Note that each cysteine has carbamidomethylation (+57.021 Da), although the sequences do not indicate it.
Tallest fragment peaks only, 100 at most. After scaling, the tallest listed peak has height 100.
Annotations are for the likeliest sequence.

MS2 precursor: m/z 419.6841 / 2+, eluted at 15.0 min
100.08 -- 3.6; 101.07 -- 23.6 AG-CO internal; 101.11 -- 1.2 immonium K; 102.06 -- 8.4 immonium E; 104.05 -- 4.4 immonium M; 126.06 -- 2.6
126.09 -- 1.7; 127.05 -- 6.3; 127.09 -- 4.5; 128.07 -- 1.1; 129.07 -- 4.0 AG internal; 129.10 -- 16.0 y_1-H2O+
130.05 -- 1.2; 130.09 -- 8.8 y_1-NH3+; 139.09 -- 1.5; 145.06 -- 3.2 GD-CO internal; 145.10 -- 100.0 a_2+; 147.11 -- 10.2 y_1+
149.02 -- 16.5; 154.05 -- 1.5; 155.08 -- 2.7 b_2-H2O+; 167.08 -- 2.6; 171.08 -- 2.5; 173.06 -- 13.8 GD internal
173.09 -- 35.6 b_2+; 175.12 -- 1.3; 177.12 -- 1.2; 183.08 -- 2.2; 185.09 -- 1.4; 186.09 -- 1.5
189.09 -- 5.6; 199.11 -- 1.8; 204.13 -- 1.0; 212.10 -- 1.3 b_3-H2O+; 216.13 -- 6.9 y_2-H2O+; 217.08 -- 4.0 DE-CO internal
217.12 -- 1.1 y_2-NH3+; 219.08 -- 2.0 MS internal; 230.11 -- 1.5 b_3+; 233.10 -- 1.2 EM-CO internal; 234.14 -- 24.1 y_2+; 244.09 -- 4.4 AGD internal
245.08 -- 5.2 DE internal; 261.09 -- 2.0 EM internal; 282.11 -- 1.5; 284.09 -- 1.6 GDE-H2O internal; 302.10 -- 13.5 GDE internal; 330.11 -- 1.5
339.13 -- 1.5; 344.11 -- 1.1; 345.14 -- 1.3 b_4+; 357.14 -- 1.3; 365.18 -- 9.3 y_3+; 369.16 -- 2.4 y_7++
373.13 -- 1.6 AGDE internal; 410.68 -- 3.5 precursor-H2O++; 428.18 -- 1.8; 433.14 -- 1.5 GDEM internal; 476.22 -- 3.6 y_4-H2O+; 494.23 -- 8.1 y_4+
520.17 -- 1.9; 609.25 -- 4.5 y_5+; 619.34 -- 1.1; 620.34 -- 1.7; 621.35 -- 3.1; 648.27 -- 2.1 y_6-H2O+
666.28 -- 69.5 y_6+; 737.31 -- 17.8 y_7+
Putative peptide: TAGDEMSK [0.99]
Mods: none
Elemental formula: C32H55N9O15S
Theoretical neutral mass: 837.3538 Da
Precursor mass error: -0.2 ppm
Matched intensity: 85%
Backbone bonds with an ion: 7 of 7
Protein match: Fructose-bisphosphate aldolase (bma-aldo-1, A0A0H5S7G0)
Protein positions: 65-72
Organism: Brugia malayi
Observed mass: 837.354 Da
Specificity: one end was not made by the enzyme

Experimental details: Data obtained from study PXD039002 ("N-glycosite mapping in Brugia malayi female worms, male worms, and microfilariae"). Sample organism: Brugia malayi. Worm lysis in SDS/DTT, FASP trypsin digestion, optional Fbs1-GYR N-glycopeptide enrichment, PNGase F deglycosylation in 18O water; nanoLC C18 (Aurora 25 cm) 180 min gradient, Q Exactive, top-10 stepped-energy HCD, technical triplicates. Sample conditions: material: whole worms; time: adult female; treatment: PNGase F deglycosylation in 18O water; extract: total tryptic peptides (no enrichment). Protein cleavage by trypsin. Instrument: Q Exactive; fragmentation: HCD.